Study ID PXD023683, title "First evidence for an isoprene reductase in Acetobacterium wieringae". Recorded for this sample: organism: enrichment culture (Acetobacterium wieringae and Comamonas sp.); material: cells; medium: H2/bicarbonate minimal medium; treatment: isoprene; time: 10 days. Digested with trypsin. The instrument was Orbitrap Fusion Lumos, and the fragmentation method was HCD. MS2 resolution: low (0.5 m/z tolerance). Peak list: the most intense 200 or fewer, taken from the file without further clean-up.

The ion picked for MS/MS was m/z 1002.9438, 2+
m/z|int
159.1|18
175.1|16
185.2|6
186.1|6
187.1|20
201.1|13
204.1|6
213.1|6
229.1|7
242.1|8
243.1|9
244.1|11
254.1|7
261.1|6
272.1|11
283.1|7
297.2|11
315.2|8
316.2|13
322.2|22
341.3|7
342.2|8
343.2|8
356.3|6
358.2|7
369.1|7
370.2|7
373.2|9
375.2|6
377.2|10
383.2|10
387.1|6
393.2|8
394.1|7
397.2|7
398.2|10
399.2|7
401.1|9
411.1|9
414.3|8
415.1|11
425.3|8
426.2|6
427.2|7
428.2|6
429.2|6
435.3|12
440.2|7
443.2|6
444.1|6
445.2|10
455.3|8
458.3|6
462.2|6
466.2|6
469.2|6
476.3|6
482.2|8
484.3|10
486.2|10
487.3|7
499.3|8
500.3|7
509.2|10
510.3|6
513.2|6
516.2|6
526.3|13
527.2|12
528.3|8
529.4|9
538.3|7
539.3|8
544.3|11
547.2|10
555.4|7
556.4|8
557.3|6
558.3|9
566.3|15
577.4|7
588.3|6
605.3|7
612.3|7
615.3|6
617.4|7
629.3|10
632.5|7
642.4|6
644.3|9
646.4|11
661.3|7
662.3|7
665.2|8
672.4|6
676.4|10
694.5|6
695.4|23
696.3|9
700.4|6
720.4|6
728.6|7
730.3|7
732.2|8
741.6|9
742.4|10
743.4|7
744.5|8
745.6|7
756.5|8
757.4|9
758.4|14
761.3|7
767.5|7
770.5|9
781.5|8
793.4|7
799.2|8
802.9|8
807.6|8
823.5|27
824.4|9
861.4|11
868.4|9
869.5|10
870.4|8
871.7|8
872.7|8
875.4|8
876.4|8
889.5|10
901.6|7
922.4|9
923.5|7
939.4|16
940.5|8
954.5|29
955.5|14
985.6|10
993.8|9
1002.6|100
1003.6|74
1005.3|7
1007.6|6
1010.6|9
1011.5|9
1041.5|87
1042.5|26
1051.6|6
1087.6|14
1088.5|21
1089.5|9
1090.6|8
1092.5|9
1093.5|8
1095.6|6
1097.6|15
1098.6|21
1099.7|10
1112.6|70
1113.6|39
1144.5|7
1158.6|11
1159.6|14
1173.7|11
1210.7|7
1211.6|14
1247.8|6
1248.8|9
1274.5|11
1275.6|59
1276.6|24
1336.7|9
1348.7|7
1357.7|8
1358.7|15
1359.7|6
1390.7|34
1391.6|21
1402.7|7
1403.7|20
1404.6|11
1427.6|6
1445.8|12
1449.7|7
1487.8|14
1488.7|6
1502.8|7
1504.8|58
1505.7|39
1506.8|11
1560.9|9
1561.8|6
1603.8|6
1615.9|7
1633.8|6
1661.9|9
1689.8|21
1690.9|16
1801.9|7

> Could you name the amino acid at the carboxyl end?
Arginine (R).

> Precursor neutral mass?
With 1.00728 as the proton mass, (m/z − 1.00728) × 2 = 2003.873 Da.

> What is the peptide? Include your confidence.
SVEGQNDYASMQEMIFR
Probability: 0.99

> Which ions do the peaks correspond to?
1041.5 (y8), 1112.6 (y9), 1275.6 (y10), 1504.8 (y12), 1113.6 (y9 M+1), 1505.7 (y12 M+1), 1390.7 (y11), 954.5 (y7), 823.5 (y6), 1042.5 (y8 M+1), 1276.6 (y10 M+1), 695.4 (y5), 322.2 (y2), 1689.8 (y14), 1391.6 (y11 M+1), 187.1 (b2), 1690.9 (y14 M+1), 175.1 (y1), 566.3 (y4), 955.5 (y7 M+1), 316.2 (b3), 435.3 (y3), 484.3 (b5-NH3), 696.3 (y5 M+1), 824.4 (y6 M+1), 373.2 (b4), 876.4 (b8-NH3), 875.4 (b8-H2O), 730.3 (b7), 1801.9 (y15-NH3), 615.3 (b6), 1095.6 (y9-NH3), 1051.6 (b10)

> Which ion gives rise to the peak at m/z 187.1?
The signal at m/z 187.1 corresponds to b2, namely the first 2 residues (SV), charge 1+.

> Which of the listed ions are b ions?
b2, b3, b4, b6, b7 and b10.

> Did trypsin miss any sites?
Zero missed sites.